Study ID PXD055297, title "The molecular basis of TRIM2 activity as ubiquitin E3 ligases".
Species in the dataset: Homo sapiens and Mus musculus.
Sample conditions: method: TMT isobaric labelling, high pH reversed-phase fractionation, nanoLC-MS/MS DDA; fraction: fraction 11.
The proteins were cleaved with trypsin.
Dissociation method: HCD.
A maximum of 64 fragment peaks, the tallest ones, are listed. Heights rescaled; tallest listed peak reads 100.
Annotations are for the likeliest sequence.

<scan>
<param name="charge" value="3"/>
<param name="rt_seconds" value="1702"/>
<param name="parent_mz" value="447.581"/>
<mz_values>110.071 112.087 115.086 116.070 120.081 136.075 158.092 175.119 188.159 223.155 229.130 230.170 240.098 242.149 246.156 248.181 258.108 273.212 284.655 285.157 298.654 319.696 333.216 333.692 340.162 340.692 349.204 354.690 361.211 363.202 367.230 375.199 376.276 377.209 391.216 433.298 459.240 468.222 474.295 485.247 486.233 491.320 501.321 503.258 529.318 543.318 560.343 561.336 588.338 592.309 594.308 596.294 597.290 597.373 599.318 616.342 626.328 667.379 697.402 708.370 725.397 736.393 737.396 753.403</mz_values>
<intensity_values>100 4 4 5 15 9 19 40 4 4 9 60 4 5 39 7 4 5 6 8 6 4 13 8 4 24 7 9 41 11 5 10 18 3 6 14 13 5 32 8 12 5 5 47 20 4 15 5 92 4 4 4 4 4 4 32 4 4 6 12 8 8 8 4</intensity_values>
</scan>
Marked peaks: y1 (175.119) | y2 (246.156) | y3 (375.199) | y4 (503.258) | y5 (616.342) | y6 (753.403) | b1 (361.211) | b2 (474.295) | b3 (588.338) | b4 (725.397) | b4 2+ (363.202) | y1-NH3 (158.092) | y2-NH3 (229.130) | y4-H2O (485.247) | y4-NH3 (486.233) | y5-NH3 (599.318) | b4-NH3 (708.370) | b4-NH3 2+ (354.690) | a1 (333.216) | a3 (560.343) | a4 (697.402) | internal-QE-H2O (240.098) | internal-LQ (242.149) | internal-QE (258.108) | imm H (110.071) | imm R-NH3 (112.087) | whole tag (230.170)
Best hit: (tmt)-MINHLQEAR
Estimated confidence: 99%
Modifications: a TMT 6/10/11-plex tag on the N-terminus
Bonds covered: 8 of 8
Stretches of unproven order: none